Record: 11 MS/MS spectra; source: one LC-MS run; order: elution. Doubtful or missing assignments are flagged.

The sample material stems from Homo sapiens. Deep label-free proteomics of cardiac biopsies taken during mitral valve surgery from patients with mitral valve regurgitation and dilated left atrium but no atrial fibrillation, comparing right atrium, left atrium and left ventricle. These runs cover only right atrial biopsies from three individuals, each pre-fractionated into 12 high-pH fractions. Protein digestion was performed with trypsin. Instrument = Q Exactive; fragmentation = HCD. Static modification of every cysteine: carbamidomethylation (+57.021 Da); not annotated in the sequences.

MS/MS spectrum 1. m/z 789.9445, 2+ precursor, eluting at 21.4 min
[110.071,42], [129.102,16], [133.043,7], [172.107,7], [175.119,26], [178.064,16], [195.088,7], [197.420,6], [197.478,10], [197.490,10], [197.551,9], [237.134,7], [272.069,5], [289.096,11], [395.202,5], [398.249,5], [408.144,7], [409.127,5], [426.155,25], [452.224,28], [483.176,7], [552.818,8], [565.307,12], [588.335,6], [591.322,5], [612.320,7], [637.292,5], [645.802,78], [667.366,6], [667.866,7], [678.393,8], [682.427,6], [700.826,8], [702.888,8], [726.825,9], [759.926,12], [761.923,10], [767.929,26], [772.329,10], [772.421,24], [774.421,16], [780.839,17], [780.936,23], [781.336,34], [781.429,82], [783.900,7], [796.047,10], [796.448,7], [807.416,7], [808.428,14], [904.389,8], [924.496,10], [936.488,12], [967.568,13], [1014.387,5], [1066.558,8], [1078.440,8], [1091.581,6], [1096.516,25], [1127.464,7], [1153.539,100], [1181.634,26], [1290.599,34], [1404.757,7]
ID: GIGR[+14.0157]GTVQALHATGAR (very likely)
Cleavages seen: 8 of 15
Source protein: L-xylulose reductase (DCXR, Q7Z4W1)
Protein positions: 18-33
Measured neutral mass: 1577.874 Da
Ions assigned: 110.071 imm H, 175.119 y1, 398.249 b4, 552.818 b11++, 588.335 b12++, 591.322 y12++, 612.320 y6, 667.366 b14++, 667.866 y13-NH3++, 702.888 b15++, 780.936 p-H2O++, 781.429 p-NH3++, 796.448 y8, 924.496 y9, 967.568 b10, 1181.634 y12, 1404.757 b15

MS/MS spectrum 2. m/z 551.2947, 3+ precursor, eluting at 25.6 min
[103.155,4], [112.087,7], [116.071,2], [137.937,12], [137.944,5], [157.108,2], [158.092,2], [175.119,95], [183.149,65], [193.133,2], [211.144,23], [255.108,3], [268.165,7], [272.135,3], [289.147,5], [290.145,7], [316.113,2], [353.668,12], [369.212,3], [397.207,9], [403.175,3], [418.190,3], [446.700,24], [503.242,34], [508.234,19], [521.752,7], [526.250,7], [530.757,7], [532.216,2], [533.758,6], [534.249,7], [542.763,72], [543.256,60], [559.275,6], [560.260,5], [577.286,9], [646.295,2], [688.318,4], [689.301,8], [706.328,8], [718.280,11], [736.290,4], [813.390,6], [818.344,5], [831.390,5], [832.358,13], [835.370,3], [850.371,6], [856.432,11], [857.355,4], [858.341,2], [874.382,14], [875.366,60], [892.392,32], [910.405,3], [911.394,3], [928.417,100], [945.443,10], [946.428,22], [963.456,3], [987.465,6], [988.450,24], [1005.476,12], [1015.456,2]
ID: no confident match
Measured neutral mass: 1650.862 Da

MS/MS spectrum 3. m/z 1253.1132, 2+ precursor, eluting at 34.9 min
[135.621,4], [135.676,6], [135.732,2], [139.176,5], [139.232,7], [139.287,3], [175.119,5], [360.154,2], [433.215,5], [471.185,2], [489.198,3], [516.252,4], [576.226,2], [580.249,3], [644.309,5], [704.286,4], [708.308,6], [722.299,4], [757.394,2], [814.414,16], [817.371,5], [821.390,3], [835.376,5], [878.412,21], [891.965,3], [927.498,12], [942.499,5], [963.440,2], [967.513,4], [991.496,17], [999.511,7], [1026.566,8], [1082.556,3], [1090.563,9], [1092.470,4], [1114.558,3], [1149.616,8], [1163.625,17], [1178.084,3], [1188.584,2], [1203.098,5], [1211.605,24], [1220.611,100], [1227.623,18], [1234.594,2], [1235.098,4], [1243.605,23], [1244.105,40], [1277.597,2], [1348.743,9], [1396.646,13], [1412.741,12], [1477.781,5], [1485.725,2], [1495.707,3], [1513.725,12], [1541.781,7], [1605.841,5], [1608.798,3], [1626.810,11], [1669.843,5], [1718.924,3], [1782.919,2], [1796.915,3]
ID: EFTESQLQEGKHVIGLQM[+15.9949]GSNR isolated at M+1 (near certain)
Cleavages seen: 15 of 21
Source protein: Transgelin (TAGLN, Q01995)
Protein positions: 162-183
Measured neutral mass: 2504.212 Da (M+1 peak)
Ions assigned: 175.119 y1, 360.154 b3-H2O, 433.215 y4, 489.198 b4-H2O, 516.252 y5-CH4SO, 576.226 b5-H2O, 580.249 y5, 644.309 y6-CH4SO, 704.286 b6-H2O, 708.308 y6, 722.299 b6, 757.394 y7-CH4SO, 814.414 y8-CH4SO, 817.371 b7-H2O, 821.390 y7, 835.376 b7, 878.412 y8, 891.965 y16++, 927.498 y9-CH4SO, 963.440 b8, 967.513 y18-CH4SO++, 991.496 y9, 999.511 y18++, 1026.566 y10-CH4SO, 1082.556 y20-CH4SO++, 1090.563 y10, 1114.558 y20++, 1163.625 y11-CH4SO, 1220.611 p-CH4SO++, 1227.623 y11, 1243.605 p-H2O++, 1244.105 p-NH3++, 1277.597 b11, 1348.743 y13-CH4SO, 1396.646 b12-H2O, 1412.741 y13, 1477.781 y14-CH4SO, 1485.725 a13, 1495.707 b13-H2O, 1513.725 b13, 1541.781 y14, 1605.841 y15-CH4SO, 1608.798 b14-H2O, 1626.810 b14, 1669.843 y15, 1718.924 y16-CH4SO, 1782.919 y16, 1796.915 b16

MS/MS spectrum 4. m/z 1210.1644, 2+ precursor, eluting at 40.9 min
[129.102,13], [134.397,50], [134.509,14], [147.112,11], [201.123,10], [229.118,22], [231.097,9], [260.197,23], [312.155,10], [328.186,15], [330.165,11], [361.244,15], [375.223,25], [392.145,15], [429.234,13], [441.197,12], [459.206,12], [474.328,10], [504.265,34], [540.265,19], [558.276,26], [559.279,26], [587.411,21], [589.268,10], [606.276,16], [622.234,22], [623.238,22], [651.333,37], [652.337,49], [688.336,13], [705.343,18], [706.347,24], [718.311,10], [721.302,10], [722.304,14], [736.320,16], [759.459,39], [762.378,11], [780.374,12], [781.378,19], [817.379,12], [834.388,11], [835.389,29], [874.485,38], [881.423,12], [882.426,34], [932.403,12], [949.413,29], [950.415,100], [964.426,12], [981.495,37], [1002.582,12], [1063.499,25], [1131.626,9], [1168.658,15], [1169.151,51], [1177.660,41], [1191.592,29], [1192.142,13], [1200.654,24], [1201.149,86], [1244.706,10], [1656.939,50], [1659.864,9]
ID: QVASM[+15.9949]TKPTTIIEKN[+0.9840]GDILTLK isolated at M+1 (likely)
Measured neutral mass: 2418.314 Da (M+1 peak)
Ions assigned: 129.102 y1-H2O, 147.112 y1, 260.197 y2, 361.244 y3, 474.328 y4, 587.411 y5, 759.459 y7, 762.378 b7, 874.485 y8, 1002.582 y9, 1131.626 y10, 1177.660 p-CH4SO++, 1200.654 p-H2O++, 1201.149 p-NH3++, 1244.706 y11, 1656.939 y15, 1659.864 b15

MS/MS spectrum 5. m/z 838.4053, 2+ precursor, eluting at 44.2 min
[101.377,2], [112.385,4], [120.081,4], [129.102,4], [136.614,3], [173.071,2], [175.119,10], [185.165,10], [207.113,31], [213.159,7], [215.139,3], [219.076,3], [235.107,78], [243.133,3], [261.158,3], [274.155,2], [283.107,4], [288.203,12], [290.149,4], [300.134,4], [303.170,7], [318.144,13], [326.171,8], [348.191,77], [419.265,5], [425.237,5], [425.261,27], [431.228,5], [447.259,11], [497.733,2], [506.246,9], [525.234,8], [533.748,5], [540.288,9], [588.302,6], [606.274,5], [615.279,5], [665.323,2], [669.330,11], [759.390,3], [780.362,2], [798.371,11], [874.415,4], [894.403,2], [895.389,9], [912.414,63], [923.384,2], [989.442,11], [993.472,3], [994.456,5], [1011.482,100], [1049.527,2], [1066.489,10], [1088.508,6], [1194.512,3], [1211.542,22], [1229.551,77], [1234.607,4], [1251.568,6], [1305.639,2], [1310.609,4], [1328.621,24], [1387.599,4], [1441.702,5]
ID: SFLVW[+31.9898]VNEEDHLR (very likely)
Cleavages seen: 11 of 12
Source protein: Creatine kinase M-type (CKM, P06732)
Protein positions: 224-236
Measured neutral mass: 1674.796 Da
Ions assigned: 120.081 imm F, 175.119 y1, 185.165 int. LV-CO, 207.113 a2, 213.159 int. LV, 235.107 b2, 261.158 int. FL, 288.203 y2, 290.149 int. VW[+31.9898]-CO, 318.144 int. VW[+31.9898], 348.191 b3, 419.265 a4, 425.261 y3, 431.228 int. LVW[+31.9898], 447.259 b4, 497.733 y8-NH3++, 506.246 y8++, 540.288 y4, 606.274 y9-H2O++, 615.279 y9++, 665.323 b5, 669.330 y5, 780.362 y6-H2O, 798.371 y6, 894.403 y7-H2O, 895.389 y7-NH3, 912.414 y7, 993.472 y8-H2O, 994.456 y8-NH3, 1011.482 y8, 1211.542 y9-H2O, 1229.551 y9, 1310.609 y10-H2O, 1328.621 y10, 1441.702 y11

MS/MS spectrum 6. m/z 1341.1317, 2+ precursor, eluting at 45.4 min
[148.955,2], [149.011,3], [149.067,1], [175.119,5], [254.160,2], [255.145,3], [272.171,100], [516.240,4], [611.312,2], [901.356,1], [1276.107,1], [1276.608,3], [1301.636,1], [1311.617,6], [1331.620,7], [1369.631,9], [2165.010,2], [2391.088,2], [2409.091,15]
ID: ERVPEAQTGQASDYGLFLSDEDPR isolated at M+1 (very likely)
Cleavages seen: 6 of 23
Source protein: Talin-2 (TLN2, Q9Y4G6)
Protein positions: 36-59
Measured neutral mass: 2680.249 Da (M+1 peak)
Ions assigned: 175.119 y1, 254.160 y2-H2O, 255.145 y2-NH3, 272.171 y2, 516.240 y4, 611.312 b5, 1276.107 y23++, 1276.608 y23++ isotope, 1311.617 y11, 1331.620 p-H2O++, 1369.631 b13, 2165.010 b20, 2391.088 b22-H2O, 2409.091 b22

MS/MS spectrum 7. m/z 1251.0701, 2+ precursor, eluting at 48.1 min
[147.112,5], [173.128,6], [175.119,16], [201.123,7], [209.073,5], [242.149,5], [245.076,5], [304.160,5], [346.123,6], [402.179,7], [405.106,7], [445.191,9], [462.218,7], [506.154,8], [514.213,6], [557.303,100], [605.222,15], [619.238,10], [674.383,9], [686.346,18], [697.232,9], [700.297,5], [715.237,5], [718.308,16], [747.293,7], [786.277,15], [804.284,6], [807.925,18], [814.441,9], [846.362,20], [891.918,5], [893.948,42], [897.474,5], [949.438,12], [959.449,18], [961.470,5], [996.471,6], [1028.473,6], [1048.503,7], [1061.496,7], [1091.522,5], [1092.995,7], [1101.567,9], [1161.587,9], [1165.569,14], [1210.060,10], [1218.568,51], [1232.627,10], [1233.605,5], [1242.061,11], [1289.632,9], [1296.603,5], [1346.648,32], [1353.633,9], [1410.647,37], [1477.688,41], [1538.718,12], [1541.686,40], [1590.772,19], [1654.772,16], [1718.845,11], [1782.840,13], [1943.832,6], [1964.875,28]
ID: VTDECIQIMGGMGFM[+15.9949]KEPGVER isolated at M+1 (near certain)
Cleavages seen: 17 of 21
Source protein: Very long-chain specific acyl-CoA dehydrogenase, mitochondrial (ACADVL, P49748)
Protein positions: 429-450
Measured neutral mass: 2500.126 Da (M+1 peak)
Ions assigned: 173.128 a2, 175.119 y1, 201.123 b2, 242.149 int. IQ, 245.076 int. DE, 304.160 y2, 346.123 int. TDE, 402.179 int. CIQ, 405.106 int. DEC, 445.191 b4, 506.154 int. TDEC, 557.303 y5, 605.222 b5, 686.346 y6, 700.297 b6-H2O, 718.308 b6, 814.441 y7, 846.362 b7, 891.918 y16++, 897.474 y8-CH4SO, 959.449 b8, 961.470 y8, 996.471 y18-CH4SO++, 1028.473 y18++, 1091.522 y9-NH3, 1092.995 y19++, 1101.567 y10-CH4SO, 1165.569 y10, 1218.568 p-CH4SO++, 1242.061 p-NH3++, 1289.632 y12-CH4SO, 1296.603 y11, 1346.648 y13-CH4SO, 1353.633 y12, 1410.647 y13, 1477.688 y14-CH4SO, 1541.686 y14, 1590.772 y15-CH4SO, 1654.772 y15, 1782.840 y16, 1943.832 b17

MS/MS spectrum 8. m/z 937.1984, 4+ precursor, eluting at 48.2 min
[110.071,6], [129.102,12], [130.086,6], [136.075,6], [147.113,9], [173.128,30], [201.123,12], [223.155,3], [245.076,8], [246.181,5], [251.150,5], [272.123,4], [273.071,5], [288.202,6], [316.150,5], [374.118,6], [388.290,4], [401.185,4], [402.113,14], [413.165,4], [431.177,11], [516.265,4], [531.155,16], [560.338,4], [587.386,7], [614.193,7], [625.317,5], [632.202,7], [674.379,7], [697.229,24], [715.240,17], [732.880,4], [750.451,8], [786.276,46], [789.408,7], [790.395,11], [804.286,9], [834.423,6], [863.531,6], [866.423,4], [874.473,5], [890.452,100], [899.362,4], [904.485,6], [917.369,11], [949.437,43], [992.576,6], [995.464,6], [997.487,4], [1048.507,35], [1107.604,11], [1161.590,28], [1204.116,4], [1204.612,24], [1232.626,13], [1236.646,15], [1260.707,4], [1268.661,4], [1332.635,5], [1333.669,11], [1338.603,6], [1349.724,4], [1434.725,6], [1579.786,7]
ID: unidentified
Measured neutral mass: 3744.764 Da

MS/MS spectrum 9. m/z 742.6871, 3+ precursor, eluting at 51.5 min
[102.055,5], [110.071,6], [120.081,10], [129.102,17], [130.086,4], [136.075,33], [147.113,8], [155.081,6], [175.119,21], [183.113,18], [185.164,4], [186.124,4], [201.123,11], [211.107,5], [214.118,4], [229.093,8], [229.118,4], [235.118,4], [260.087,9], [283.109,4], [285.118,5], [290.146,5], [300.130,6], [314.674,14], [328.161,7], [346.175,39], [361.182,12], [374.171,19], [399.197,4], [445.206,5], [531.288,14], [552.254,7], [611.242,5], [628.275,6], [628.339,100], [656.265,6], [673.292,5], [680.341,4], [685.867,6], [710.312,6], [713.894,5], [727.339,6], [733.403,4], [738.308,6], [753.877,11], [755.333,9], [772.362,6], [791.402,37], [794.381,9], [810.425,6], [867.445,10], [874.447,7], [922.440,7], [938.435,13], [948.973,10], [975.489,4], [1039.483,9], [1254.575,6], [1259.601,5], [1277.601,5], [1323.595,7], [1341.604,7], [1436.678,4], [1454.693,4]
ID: D[-18.0106]LYANNVLSGGTTM[+15.9949]YPGIADR (very likely)
Cleavages seen: 15 of 20
Measured neutral mass: 2225.039 Da
Ions assigned: 136.075 imm Y, 155.081 int. PG, 175.119 y1, 183.113 a2, 186.124 int. NV-CO, 201.123 int. LS, 211.107 b2, 214.118 int. NV, 229.093 int. NN, 290.146 y2, 300.130 int. ANN, 314.674 y6++, 328.161 int. NNV, 346.175 a3, 361.182 y3, 374.171 b3, 399.197 int. ANNV, 445.206 b4, 531.288 y5, 628.339 y6, 656.265 b6-NH3, 673.292 b6, 755.333 b7-NH3, 772.362 b7, 791.402 y7, 938.435 y8, 975.489 y9-CH4SO, 1039.483 y9, 1254.575 y12, 1277.601 y13-CH4SO, 1323.595 y13-H2O, 1341.604 y13, 1436.678 y14-H2O, 1454.693 y14

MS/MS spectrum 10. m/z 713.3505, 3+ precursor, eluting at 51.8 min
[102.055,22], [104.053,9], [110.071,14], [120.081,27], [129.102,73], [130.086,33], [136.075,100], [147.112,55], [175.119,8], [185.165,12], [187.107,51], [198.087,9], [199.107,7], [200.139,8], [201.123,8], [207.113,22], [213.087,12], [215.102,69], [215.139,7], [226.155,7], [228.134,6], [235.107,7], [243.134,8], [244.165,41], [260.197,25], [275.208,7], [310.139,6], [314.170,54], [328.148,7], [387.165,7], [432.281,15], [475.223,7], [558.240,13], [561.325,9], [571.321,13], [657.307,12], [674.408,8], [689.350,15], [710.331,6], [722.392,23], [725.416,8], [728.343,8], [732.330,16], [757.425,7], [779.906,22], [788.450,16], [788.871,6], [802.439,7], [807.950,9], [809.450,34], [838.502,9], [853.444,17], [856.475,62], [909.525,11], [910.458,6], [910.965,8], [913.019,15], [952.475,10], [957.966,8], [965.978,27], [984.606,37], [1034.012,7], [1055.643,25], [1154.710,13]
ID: AYTN[-17.0265]FDAERDALNIETAIK (likely)
Measured neutral mass: 2137.030 Da
Ions assigned: 102.055 imm E, 120.081 imm F, 129.102 y1-H2O, 130.086 y1-NH3, 136.075 imm Y, 147.112 y1, 207.113 a2, 235.107 b2, 260.197 y2, 432.281 y4, 561.325 y5, 674.408 y6, 722.392 y13++, 779.906 y14++, 788.450 y7, 853.444 y15++, 952.475 y17++, 1034.012 y18++

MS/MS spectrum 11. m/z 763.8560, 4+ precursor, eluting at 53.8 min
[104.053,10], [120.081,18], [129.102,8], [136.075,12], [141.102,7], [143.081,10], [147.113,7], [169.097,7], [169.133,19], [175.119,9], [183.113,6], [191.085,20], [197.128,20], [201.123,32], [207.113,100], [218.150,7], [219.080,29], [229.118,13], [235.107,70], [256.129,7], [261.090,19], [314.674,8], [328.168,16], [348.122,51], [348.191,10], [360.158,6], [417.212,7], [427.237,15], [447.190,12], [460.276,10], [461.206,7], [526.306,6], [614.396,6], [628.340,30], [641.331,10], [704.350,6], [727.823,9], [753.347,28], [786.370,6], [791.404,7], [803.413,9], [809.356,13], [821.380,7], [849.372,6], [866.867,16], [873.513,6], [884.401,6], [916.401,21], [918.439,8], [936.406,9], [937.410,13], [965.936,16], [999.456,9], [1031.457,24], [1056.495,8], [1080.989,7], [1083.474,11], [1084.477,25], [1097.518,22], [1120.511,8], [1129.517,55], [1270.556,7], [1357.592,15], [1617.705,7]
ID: SFISMEVPVMVVN[+0.9840]GKDDM[+15.9949]HDVEDELAK isolated at M+1 (very likely)
Cleavages seen: 16 of 26
Source protein: Gamma-adducin (ADD3, Q9UEY8)
Protein positions: 618-644
Measured neutral mass: 3051.395 Da (M+1 peak)
Ions assigned: 104.053 imm M, 120.081 imm F, 129.102 y1-H2O, 147.113 y1, 169.133 int. VP-CO, 191.085 int. SM-CO, 197.128 int. VP, 201.123 y2-NH3, 207.113 a2, 218.150 y2, 219.080 int. SM, 229.118 int. EV, 235.107 b2, 261.090 int. ME, 328.168 int. PVM, 348.122 int. SME, 348.191 b3, 360.158 int. MEV, 417.212 b4-H2O, 427.237 int. VPVM, 447.190 int. SMEV, 460.276 y4, 461.206 int. ISME, 526.306 int. PVMVV, 641.331 int. PVMVVN[+0.9840], 704.350 y6, 753.347 y20+++, 786.370 y21+++, 803.413 y7, 809.356 y14++, 866.867 y15++, 884.401 y16-CH4SO++, 916.401 y16++, 918.439 y8, 965.936 y17++, 999.456 y18-CH4SO++, 1031.457 y18++, 1080.989 y19++, 1097.518 y20-CH4SO++, 1120.511 y20-H2O++, 1129.517 y20++, 1617.705 y14